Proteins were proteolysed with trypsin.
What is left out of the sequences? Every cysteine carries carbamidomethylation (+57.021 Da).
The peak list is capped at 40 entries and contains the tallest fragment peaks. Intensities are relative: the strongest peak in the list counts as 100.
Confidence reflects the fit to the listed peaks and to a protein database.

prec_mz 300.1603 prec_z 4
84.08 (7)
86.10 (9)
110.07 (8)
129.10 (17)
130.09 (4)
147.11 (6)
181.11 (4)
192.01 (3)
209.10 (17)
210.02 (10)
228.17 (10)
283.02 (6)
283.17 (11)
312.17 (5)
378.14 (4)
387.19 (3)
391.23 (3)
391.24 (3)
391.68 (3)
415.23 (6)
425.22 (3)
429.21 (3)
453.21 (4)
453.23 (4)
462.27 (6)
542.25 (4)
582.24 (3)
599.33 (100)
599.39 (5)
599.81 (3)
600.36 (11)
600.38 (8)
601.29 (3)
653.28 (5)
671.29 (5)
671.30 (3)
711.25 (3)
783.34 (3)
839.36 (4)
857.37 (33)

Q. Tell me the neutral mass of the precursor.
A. It is 1196.612 Da, since (m/z − 1.00728) × 4 gives that value.

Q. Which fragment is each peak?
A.
147.11 y1 +K
671.30 y5
857.37 y7 +GE
228.17 b2 +KV
129.10 y1-H2O
130.09 y1-NH3
839.36 y7-H2O
86.10 immonium L/I
110.07 immonium H

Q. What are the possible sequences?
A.
#1 KVLGEEHEEK	probable

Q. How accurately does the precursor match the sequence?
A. The deviation from the calculated m/z of 300.1582 is +7.0 ppm.

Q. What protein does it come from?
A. Bifunctional DNA-directed RNA polymerase subunit beta-beta' (rpoBC, O25806, Helicobacter pylori), residues 1051 to 1060.

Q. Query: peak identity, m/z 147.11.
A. The peak at m/z 147.11 comes from y1, that is, the last residue (K), charge 1+.